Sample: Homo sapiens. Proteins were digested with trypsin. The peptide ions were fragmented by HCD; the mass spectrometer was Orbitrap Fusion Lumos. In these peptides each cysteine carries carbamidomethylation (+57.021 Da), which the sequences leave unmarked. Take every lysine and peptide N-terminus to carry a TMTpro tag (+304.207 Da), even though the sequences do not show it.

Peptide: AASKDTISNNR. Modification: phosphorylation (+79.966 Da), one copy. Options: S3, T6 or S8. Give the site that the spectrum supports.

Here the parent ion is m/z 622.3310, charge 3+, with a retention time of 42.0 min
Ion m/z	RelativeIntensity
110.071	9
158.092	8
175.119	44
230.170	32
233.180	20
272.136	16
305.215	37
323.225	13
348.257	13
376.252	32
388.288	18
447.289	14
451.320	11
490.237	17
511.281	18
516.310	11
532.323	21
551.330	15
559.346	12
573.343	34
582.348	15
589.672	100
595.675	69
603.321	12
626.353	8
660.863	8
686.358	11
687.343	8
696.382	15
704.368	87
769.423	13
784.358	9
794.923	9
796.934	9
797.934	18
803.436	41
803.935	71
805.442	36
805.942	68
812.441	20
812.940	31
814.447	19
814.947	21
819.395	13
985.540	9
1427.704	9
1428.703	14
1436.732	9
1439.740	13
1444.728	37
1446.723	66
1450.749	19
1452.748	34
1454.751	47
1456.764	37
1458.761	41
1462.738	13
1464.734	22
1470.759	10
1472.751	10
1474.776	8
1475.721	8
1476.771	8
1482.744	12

The site is S3: AAS[+79.9663]KDTISNNR. The observation of y8(2+) at 626.353, y6 at 704.368 and y7 at 819.395 is consistent with S3 and inconsistent with T6. The ion evidence from y4 at 490.237, y6 at 704.368 and y7 at 819.395 matches a modified S3 and not a modification on S8.

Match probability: 99%
Matched peaks:
158.092 → y1-17
175.119 → y1
272.136 → y2-17
305.215 → whole tag
348.257 → a1
376.252 → b1
447.289 → b2
490.237 → y4
516.310 → b3-98
532.323 → b5-98(2+)
589.672 → p-98(3+)
603.321 → y5
626.353 → y8(2+)
660.863 → y9-98(2+)
686.358 → y6-18
687.343 → y6-17
696.382 → y10-98(2+)
704.368 → y6
819.395 → y7